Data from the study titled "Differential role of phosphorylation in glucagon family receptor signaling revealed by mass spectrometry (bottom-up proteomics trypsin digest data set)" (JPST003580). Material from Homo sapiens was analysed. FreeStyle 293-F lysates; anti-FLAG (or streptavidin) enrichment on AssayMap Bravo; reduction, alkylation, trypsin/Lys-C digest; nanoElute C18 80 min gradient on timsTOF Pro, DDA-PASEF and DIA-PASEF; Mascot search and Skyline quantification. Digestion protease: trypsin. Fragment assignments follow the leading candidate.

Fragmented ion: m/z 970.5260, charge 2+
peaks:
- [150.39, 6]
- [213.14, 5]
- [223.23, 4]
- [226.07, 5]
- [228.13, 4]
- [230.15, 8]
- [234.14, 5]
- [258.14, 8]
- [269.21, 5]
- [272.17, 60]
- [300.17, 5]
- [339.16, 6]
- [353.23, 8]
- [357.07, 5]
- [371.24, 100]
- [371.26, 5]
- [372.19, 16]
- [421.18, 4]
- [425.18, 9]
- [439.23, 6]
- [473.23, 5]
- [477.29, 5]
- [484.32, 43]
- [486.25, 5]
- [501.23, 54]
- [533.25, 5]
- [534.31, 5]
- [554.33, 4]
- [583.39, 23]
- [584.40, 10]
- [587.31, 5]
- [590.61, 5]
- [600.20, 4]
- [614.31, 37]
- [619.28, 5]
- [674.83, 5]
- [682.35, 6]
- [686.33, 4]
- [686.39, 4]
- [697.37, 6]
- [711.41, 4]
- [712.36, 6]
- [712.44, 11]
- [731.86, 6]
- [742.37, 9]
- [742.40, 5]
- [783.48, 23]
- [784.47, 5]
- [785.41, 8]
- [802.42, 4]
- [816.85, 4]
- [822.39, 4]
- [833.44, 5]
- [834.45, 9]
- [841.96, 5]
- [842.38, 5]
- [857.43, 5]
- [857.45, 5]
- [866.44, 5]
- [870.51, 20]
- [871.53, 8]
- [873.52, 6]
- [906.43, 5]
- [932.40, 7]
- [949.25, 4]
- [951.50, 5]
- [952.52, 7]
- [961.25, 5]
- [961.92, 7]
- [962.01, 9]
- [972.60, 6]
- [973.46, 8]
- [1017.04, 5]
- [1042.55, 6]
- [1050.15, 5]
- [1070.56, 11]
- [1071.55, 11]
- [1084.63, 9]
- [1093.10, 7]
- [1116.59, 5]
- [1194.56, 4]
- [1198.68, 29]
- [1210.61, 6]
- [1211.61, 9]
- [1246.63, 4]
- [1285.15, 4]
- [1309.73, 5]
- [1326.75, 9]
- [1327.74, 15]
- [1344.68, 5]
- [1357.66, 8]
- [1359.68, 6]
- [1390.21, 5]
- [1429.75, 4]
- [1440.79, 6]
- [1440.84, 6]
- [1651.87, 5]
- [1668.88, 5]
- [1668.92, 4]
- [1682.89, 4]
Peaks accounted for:
internal NL: 228.13
a2: 230.15
b2: 258.14
y2: 272.17
y3-H2O: 353.23
y3: 371.24
b3: 372.19
y4: 484.32
b4: 501.23
y10-NH3++: 534.31
y5: 583.39
b5: 614.31
y13-H2O++: 711.41
y6: 712.44
b6: 742.37
y7: 783.48
y15-NH3++: 833.44
y15++: 841.96
y8: 870.51
b8-H2O: 951.50
parent-NH3++: 962.01
a9: 1042.55
b9: 1070.56
y10: 1084.63
y11: 1198.68
b11-H2O: 1210.61
b11-H2O isotope: 1211.61
y12: 1326.75
b12: 1357.66
b15-NH3: 1651.87
b15: 1668.88
y15: 1682.89
Leading candidate: [Carbamidomethyl]-TVNELQNLTSAEVIVPR
How sure: fair